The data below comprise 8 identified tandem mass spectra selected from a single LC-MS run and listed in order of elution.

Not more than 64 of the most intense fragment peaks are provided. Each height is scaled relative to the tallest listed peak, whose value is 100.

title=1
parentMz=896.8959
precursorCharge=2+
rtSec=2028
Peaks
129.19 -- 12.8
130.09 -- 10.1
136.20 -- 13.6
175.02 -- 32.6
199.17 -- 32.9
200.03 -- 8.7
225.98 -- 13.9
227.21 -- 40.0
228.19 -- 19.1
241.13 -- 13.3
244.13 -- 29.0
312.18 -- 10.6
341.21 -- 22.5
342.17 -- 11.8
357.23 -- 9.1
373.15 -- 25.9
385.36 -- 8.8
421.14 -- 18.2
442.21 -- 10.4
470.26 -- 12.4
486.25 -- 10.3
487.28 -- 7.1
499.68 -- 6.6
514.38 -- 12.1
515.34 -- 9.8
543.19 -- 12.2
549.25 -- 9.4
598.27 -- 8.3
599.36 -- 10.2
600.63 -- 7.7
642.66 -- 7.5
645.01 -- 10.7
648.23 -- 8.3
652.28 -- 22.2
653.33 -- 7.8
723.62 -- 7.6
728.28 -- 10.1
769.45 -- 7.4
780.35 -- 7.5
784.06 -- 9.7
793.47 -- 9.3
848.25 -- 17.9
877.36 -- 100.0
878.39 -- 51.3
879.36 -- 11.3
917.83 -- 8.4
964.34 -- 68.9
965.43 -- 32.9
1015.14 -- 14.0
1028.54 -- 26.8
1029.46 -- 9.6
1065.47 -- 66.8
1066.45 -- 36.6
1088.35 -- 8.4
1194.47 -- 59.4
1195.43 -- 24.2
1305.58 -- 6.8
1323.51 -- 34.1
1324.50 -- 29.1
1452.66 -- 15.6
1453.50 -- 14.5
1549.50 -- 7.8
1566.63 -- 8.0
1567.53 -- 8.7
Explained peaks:
175.02 y1
199.17 a2
227.21 b2
341.21 b3
421.14 y3
442.21 a4
470.26 b4
549.25 y4
599.36 b5
652.28 y5
653.33 y5 13C
728.28 b6
780.35 y6
784.06 y13²⁺
877.36 y7
878.39 y7 13C
964.34 y8
965.43 y8 13C
1065.47 y9
1066.45 y9 13C
1194.47 y10
1195.43 y10 13C
1305.58 y11-H2O
1323.51 y11
1324.50 y11 13C
1452.66 y12
1453.50 y12 13C
1549.50 y13-NH3
1566.63 y13
1567.53 y13 13C
Suggested sequence: ILNEEETSPQCQMDR (prob. 0.90)

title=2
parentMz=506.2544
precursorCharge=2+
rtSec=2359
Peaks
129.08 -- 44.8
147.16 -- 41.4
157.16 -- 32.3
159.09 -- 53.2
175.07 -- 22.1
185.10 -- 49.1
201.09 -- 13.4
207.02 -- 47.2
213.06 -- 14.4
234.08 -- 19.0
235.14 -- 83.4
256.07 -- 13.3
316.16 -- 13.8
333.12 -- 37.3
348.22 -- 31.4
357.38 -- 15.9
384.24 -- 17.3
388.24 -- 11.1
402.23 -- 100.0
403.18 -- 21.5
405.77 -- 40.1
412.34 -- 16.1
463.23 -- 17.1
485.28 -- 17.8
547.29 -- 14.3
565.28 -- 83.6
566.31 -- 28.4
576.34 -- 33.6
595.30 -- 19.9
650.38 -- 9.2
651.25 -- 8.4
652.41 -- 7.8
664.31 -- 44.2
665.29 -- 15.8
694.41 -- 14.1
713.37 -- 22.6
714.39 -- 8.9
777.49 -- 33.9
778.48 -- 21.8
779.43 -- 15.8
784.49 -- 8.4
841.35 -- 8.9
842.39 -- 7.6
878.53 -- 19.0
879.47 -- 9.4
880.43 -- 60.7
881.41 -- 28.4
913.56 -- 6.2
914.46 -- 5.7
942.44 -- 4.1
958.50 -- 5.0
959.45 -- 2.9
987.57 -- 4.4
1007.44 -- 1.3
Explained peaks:
129.08 y1-H2O
147.16 y1
207.02 a2
234.08 y2
235.14 b2
333.12 y6²⁺
348.22 b3
384.24 y4-H2O
402.23 y4
403.18 y4 13C
547.29 y5-H2O
565.28 y5
566.31 y5 13C
664.31 y6
665.29 y6 13C
777.49 y7
880.43 y8
881.41 y8 13C
Suggested sequence: MCLVYPASK (prob. 0.90)

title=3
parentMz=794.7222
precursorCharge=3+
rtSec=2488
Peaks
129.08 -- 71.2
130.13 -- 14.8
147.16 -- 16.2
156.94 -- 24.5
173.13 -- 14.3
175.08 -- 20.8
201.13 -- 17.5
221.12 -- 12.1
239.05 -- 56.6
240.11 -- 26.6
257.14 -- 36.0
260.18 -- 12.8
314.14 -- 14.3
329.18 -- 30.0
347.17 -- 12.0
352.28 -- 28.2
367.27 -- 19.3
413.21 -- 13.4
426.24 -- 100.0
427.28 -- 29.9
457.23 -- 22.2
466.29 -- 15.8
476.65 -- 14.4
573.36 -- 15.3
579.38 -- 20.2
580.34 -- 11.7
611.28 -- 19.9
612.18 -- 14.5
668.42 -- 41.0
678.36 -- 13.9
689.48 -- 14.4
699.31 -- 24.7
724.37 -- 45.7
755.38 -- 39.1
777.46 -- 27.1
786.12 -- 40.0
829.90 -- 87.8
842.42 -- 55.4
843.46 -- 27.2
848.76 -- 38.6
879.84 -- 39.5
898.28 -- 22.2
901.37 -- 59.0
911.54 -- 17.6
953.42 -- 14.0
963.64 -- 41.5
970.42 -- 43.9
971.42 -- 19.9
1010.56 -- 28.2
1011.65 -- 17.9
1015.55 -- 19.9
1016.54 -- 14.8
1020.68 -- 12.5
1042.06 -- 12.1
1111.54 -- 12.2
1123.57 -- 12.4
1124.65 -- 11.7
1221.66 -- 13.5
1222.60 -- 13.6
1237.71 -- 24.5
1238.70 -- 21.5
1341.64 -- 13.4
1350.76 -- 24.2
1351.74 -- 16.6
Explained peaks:
173.13 a2
175.08 y1
201.13 b2
329.18 y3 or b3
426.24 y4
427.28 y4 13C
457.23 b4
611.28 y6 or b6
668.42 y7
724.37 b7
755.38 y8
829.90 y17²⁺
842.42 y9
843.46 y9 13C
953.42 y10-NH3
963.64 y20²⁺
970.42 y10
971.42 y10 13C
1123.57 b11
Suggested sequence: SLQQPGLPSQSCSVQSSGGQPPGR (prob. 0.90)

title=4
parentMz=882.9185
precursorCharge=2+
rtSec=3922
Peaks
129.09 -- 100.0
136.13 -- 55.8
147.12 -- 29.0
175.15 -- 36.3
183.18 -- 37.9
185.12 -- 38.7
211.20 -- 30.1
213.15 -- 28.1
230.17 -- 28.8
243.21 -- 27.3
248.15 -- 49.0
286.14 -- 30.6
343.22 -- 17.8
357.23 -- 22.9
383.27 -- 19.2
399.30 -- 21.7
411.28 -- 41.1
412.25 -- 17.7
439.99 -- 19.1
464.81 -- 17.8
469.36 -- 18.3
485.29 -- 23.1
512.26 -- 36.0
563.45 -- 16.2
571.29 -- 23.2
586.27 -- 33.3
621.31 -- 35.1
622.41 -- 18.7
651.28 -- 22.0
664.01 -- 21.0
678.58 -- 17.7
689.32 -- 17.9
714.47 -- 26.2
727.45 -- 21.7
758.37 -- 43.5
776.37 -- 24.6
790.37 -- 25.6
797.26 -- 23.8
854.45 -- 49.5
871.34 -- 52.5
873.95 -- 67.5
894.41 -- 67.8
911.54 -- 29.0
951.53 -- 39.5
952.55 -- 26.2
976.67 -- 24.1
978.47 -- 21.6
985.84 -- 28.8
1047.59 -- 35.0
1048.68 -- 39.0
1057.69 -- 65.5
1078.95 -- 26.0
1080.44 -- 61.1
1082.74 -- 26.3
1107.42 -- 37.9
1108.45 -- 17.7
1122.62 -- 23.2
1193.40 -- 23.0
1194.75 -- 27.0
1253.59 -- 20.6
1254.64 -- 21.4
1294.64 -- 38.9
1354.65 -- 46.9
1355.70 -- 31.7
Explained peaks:
129.09 y1-H2O
136.13 imm Y
147.12 y1
230.17 y2-H2O
248.15 y2
383.27 a4
411.28 y3 or b4
512.26 b5
621.31 b12²⁺
758.37 b7
797.26 y7
871.34 b8
873.95 p-H2O²⁺
894.41 y8
1122.62 y10
1253.59 y11
1354.65 y12 or b13
Suggested sequence: TGDHTMDIPGCLLYTK (prob. 0.90)

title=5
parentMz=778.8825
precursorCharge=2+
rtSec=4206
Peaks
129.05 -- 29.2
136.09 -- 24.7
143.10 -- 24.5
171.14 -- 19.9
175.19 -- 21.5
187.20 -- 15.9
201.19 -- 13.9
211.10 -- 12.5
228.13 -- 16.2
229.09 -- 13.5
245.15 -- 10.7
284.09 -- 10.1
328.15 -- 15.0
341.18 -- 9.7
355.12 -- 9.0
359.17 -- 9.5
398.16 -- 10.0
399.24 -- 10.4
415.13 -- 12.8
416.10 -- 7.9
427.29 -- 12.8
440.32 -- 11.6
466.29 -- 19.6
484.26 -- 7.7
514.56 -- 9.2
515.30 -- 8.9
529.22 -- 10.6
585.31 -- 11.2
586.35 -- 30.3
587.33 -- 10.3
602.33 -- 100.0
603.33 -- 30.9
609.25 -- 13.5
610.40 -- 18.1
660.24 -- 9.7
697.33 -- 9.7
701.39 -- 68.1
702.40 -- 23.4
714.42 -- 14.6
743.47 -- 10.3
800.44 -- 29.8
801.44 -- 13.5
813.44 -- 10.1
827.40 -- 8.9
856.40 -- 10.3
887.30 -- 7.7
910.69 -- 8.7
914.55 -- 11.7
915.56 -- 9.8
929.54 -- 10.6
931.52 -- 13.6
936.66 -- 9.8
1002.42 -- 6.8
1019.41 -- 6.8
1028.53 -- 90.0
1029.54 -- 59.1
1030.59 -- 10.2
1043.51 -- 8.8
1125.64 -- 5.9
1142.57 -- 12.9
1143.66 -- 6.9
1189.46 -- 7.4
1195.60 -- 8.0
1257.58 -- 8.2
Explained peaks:
143.10 a2
171.14 b2
175.19 y1
415.13 b4
466.29 y8²⁺
529.22 b5
585.31 y5-NH3
602.33 y5
603.33 y5 13C
609.25 b6-NH3
701.39 y6
702.40 y6 13C
800.44 y7
801.44 y7 13C
856.40 b8
931.52 y8
1028.53 y9
1029.54 y9 13C
1125.64 y10-NH3
1142.57 y10
1143.66 y10 13C
1257.58 y11
Suggested sequence: GIEDNPMVVPLCNR (prob. 0.90)

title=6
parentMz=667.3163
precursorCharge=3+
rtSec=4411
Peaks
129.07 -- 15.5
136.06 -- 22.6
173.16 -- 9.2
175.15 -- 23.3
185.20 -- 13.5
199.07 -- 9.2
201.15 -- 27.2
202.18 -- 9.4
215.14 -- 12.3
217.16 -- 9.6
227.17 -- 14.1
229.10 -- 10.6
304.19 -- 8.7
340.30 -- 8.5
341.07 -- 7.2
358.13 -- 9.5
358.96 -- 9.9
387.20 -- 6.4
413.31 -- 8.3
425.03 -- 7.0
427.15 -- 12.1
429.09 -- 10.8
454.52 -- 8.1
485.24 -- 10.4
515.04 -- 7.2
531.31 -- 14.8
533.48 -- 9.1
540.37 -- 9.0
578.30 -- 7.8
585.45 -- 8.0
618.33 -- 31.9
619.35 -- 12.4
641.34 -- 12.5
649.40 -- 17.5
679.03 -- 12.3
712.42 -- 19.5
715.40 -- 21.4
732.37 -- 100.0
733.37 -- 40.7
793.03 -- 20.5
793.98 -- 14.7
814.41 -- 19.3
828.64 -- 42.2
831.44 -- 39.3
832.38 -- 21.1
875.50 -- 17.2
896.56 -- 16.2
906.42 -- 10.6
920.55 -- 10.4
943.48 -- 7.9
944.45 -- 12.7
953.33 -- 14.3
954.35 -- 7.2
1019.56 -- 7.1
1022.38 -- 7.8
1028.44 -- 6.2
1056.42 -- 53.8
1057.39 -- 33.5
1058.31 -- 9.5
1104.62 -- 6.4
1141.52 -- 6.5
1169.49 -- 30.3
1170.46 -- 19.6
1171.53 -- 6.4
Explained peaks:
136.06 imm Y
175.15 y1
304.19 y2
387.20 a4
531.31 y4
578.30 b5
585.45 b10²⁺
618.33 y5
619.35 y5 13C
732.37 y6
733.37 y6 13C
814.41 y7-NH3
831.44 y7
832.38 y7 13C
944.45 y8
953.33 b8
954.35 b8 13C
1028.44 a9
1056.42 b9
1057.39 b9 13C
1141.52 a10
1169.49 b10
1170.46 b10 13C
Suggested sequence: GYGHYFDLCLVNSNLER (prob. 0.90)

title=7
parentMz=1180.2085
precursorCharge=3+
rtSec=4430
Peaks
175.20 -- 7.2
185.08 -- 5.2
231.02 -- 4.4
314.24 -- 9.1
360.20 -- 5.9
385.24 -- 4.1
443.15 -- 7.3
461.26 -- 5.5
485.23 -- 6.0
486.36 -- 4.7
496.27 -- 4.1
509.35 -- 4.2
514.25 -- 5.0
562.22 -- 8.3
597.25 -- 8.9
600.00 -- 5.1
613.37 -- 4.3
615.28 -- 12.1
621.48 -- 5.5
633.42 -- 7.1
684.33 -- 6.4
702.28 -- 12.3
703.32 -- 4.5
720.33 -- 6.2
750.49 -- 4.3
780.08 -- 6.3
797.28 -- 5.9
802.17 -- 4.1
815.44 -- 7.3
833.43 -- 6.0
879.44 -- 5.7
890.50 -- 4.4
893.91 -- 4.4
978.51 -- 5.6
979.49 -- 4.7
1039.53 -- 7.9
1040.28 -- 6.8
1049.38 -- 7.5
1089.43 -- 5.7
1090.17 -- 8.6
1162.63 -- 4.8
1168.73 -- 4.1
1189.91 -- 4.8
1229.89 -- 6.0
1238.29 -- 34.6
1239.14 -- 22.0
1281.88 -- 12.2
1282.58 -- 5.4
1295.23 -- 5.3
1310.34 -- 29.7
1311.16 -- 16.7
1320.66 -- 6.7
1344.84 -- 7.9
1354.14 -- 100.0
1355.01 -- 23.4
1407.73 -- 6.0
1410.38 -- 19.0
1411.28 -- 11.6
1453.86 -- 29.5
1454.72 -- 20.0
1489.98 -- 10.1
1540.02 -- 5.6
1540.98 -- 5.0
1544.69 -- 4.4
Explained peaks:
185.08 b2-H2O
314.24 b3-H2O
443.15 b4-H2O
461.26 b4
562.22 b5
615.28 b6-H2O
621.48 y5
633.42 b6
702.28 b7-H2O
703.32 b7-H2O 13C
720.33 b7
750.49 y6
815.44 b8-H2O
833.43 b8
879.44 y7
978.51 y8
1049.38 y9
1162.63 y10
1189.91 y22²⁺
1238.29 y23²⁺
1281.88 y24²⁺
1310.34 y25²⁺
1320.66 y12
1407.73 y13
1410.38 y27²⁺
1453.86 y28²⁺
1540.02 y30²⁺
Suggested sequence: TTEETASISGSPAESSCQVEHSSALAVEELGFER (prob. 0.90)

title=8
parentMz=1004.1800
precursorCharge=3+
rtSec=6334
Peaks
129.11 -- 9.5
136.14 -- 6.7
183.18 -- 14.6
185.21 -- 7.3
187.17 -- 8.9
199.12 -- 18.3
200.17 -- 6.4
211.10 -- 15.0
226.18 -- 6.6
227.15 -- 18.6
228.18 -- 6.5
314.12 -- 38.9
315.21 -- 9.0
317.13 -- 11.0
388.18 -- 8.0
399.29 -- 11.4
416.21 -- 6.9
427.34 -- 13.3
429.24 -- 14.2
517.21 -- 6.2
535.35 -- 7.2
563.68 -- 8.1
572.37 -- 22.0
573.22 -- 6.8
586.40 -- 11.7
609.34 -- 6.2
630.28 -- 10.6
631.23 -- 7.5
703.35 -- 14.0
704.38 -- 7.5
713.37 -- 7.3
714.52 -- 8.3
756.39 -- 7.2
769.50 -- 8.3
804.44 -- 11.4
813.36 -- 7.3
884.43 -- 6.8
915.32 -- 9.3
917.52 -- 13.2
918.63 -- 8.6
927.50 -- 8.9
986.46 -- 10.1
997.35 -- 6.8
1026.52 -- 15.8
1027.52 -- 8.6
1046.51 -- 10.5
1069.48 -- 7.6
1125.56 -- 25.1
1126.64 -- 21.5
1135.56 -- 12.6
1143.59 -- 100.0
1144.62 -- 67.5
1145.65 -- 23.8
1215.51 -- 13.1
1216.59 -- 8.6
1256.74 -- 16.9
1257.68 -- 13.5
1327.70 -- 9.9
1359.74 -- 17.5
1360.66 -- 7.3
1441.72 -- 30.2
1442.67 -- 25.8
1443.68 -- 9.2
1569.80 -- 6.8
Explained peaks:
129.11 y1-H2O
136.14 imm Y
199.12 a2
227.15 b2
388.18 y3
517.21 y4
572.37 y9²⁺
703.35 y5
704.38 y5 13C
804.44 y6
917.52 y7
918.63 y7 13C
927.50 b8
1026.52 b9
1027.52 b9 13C
1046.51 y8
1125.56 b10
1126.64 b10 13C
1143.59 y9
1144.62 y9 13C
1256.74 y10
1257.68 y10 13C
1359.74 y11
1360.66 y11 13C
1441.72 b14
1442.67 b14 13C
1569.80 y13
Suggested sequence: LLPDHTYSVVSGGDPLCIPELTWEQLK (prob. 0.90)

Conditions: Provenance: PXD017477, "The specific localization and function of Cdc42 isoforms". Sample organism: Homo sapiens. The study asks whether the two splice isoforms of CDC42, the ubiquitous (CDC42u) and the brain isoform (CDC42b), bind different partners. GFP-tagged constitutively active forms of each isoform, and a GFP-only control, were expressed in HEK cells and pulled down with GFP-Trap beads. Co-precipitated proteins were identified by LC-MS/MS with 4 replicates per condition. Conditions of this sample: strain: HEK; material: cell lysate; extract: GFP-Trap immunoprecipitation, on-bead trypsin/LysC digest; time: 2 days after transfection. The proteins underwent trypsin digestion. The mass spectrometer used was Orbitrap Fusion, with HCD as the fragmentation method. Fragment tolerance: 0.5 m/z.